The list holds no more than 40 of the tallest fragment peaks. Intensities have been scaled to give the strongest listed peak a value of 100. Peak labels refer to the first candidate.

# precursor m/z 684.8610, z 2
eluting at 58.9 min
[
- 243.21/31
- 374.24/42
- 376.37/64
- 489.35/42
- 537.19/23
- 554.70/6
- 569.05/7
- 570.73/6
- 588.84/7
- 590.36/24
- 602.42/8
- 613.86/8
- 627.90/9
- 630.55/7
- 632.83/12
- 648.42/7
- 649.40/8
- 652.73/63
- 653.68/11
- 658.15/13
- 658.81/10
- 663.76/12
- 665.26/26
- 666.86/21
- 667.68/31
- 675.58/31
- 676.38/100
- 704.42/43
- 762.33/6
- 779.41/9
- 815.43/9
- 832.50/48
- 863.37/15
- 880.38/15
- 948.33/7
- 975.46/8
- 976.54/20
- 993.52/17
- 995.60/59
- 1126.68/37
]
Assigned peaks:
mz,ion
376.37,y1
489.35,y2
590.36,y3
704.42,y4
832.50,y5
995.60,y6
1126.68,y7
627.90,y8^2+
243.21,b2
374.24,b3
537.19,b4
665.26,b5
779.41,b6
880.38,b7
993.52,b8
815.43,y5-NH3
648.42,b5-NH3
762.33,b6-NH3
863.37,b7-NH3
975.46,b8-H2O
976.54,b8-NH3
675.58,prec-H2O^2+
First choice: NQMYQNTLK(tmt) 99%
Molecular formula: C56[13C]4H98N15[15N]O18S; Precursor neutral mass: 1367.707 Da; Residues whose order the peaks leave open: none

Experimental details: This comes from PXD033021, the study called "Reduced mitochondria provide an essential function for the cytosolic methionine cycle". Source organism: Paratrimastix pyriformis. Experimental condition: material: cells; tmt channels: differential centrifugation subcellular fractions (LOPIT). Digestion was done with trypsin. Instrument = Orbitrap Fusion; fragmentation = CID. Low-resolution MS/MS; allow 0.5 m/z on fragment masses.